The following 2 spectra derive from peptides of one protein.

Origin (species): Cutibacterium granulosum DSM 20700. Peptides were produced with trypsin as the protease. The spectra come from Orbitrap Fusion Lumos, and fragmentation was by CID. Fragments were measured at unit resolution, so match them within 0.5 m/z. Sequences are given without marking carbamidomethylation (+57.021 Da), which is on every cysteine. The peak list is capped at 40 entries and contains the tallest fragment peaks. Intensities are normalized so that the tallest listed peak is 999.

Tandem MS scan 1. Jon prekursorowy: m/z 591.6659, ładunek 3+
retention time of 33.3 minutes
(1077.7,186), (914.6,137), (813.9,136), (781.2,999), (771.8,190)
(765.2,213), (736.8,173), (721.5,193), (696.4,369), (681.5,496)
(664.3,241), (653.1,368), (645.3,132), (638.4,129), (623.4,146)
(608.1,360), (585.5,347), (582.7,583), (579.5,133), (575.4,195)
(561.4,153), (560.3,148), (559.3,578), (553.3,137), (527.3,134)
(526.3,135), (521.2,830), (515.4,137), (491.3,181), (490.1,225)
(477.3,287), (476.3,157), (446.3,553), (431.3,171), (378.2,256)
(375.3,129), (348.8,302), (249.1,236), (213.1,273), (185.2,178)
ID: LVAQGHDVTGVHLALSR
Estimated probability: 0.99
Marked peaks: 375.3 y3, 446.3 y4, 559.3 y5, 696.4 y6, 348.8 y6++, 477.3 y9++, 653.1 y12++, 681.5 y13++, 781.2 y15++, 521.2 y15+++, 213.1 b2, 721.5 b7, 490.1 b10++, 1077.7 b11, 608.1 b12++, 664.3 b13++, 575.4 y11-H2O++, 185.2 a2, 585.5 p-H2O+++, 560.3 y5 iso1

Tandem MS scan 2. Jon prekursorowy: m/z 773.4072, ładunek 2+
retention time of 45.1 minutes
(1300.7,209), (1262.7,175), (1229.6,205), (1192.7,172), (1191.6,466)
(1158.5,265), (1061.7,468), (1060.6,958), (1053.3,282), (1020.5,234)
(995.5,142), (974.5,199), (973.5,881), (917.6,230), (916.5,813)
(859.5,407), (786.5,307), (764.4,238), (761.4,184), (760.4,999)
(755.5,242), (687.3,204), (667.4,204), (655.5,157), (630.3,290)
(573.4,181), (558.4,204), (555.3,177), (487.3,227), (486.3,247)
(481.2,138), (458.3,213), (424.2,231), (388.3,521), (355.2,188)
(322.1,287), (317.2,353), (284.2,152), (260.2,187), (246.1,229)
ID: VLAAMSGGVDSAVAAAR
Estimated probability: 0.99
Marked peaks: 246.1 y2, 317.2 y3, 388.3 y4, 487.3 y5, 558.4 y6, 760.4 y8, 859.5 y9, 916.5 y10, 973.5 y11, 1060.6 y12, 1191.6 y13, 1262.7 y14, 667.4 y15++, 284.2 b3, 355.2 b4, 486.3 b5, 573.4 b6, 630.3 b7, 687.3 b8, 786.5 b9, 1158.5 b13, 1229.6 b14, 1300.7 b15, 555.3 b6-H2O, 458.3 a5, 764.4 p-H2O++, 761.4 y8 iso1, 917.6 y10 iso1, 974.5 y11 iso1, 1061.7 y12 iso1, 1192.7 y13 iso1

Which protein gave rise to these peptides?
tRNA-specific 2-thiouridylase MnmA (mnmA, U1FFM0).

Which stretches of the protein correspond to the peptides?
VLAAMSGGVDSAVAAAR (3-19), LVAQGHDVTGVHLALSR (20-36).

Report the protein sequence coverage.
Together they cover 34 out of 386 residues (9%).